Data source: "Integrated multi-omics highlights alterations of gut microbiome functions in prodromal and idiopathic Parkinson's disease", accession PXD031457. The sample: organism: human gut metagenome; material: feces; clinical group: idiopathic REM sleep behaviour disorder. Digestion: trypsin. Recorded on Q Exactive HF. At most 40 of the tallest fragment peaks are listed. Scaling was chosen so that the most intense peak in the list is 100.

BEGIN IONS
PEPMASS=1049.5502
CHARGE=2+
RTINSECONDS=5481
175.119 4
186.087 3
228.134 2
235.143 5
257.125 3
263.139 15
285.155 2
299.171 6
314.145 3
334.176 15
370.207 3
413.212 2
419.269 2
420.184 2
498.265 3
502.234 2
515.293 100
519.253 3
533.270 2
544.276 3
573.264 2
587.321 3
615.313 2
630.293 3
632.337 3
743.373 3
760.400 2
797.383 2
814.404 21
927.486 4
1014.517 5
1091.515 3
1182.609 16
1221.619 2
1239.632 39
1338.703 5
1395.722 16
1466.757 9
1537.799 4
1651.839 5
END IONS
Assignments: 515.29 -> y5, 1239.63 -> y13, 814.40 -> y8, 1182.61 -> y12, 1395.72 -> y15, 334.18 -> b3, 263.14 -> b2, 1466.76 -> y16, 299.17 -> int(AIN), 235.14 -> a2, 1338.70 -> y14, 1651.84 -> y18, 1014.52 -> y10, 927.49 -> y9, 175.12 -> y1, 1537.80 -> y17, 370.21 -> int(AINA), 632.34 -> b6, 257.13 -> int(NAA), 544.28 -> b5-NH3, 743.37 -> b8-NH3, 498.27 -> y5-NH3, 186.09 -> int(NA), 314.15 -> int(NAAG), 760.40 -> b8, 615.31 -> b6-NH3, 285.16 -> int(AGVG), 1221.62 -> y13-H2O, 228.13 -> int(IN), 797.38 -> y8-NH3
Top candidate: VYAINAAGVGPASLPSDPATAR
Confidence: high
Modified residues: none; Calculated monoisotopic mass: 2097.0855 Da; Precursor error: +0.2 ppm; Share of listed intensity explained: 92%; Measured neutral mass: 2097.086 Da; Stretches of unproven order: V1-Y2, P11-A12, P15-D17, P18-A21